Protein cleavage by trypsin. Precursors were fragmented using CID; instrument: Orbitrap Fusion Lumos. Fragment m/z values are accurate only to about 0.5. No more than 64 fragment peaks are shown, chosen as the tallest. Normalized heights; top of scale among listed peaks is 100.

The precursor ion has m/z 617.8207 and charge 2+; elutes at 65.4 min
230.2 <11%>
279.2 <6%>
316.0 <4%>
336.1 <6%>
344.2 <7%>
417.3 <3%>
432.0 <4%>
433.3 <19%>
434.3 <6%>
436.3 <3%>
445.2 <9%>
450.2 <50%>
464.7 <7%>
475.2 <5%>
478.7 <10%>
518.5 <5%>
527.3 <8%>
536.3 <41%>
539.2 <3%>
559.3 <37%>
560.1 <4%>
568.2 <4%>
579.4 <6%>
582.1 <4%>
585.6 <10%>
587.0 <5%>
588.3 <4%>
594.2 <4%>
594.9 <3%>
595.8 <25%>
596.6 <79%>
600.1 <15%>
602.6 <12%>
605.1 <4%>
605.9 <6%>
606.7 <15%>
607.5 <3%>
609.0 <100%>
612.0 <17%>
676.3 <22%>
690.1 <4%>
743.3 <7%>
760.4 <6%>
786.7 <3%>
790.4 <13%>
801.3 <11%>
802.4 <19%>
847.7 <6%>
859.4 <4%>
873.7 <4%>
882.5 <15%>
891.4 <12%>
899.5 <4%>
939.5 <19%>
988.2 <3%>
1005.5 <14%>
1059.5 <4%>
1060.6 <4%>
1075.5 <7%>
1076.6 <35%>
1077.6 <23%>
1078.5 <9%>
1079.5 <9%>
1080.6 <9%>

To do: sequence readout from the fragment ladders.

The precursor ion (m/z 617.8207, charge 2+) has a neutral mass of 1233.627 Da.

y-ion series, C-terminus onward, starting at 19.018 (water plus a proton):
y2 279.2: +260.2 = possibly E + M, or F + L/I, or L/I + M(+15.99), or P + Y (order not shown)
y3 336.1: +56.9 = G
y5 579.4: +243.3 = possibly D + Q, or E + N, or G + W, or R + S (order not shown)
y6 676.3: +96.9 = P
y7 790.4: +114.1 = N
y8 891.4: +101.0 = T
Subtract the last y ion from the whole peptide (MH+): 343.2 = N with the terminal +229.16

b-ion series, N-terminus onward, starting at 1.007 (a proton):
b1 344.2: +343.2 = N with the terminal +229.16
b2 445.2: +101.0 = T
b3 559.3: +114.1 = N
b5 743.3: +184.0 = possibly A + L/I, or P + S (order not shown)
b6 899.5: +156.2 = R
Step from the last b ion to MH+ less water: 317.1 = possibly M + W (order not shown)

Given the precursor mass, the b ion at 743.3 and the y ion at 579.4 break bonds that are 87.1 apart: S

Reading, N- to C-terminus: [+229.1629]-NTNPSRG[260.2] (unresolved stretches are given as masses).

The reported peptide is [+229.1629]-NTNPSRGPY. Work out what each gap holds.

260.2 = PY (calculated 260.116)
Whole peptide: calculated 1233.630 Da, measured 1233.627.

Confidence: secure, 99%
Peak labels:
y2	279.2
y3	336.1
b1	344.2
a2	417.3
b2	445.2
b6(2+)	450.2
y4-17	475.2
b7(2+)	478.7
b8(2+)	527.3
b3	559.3
b3 iso1	560.1
y5	579.4
precursor-18(2+)	609.0
y6	676.3
b5	743.3
y7	790.4
b6-17	882.5
y8	891.4
b6	899.5
b7-17	939.5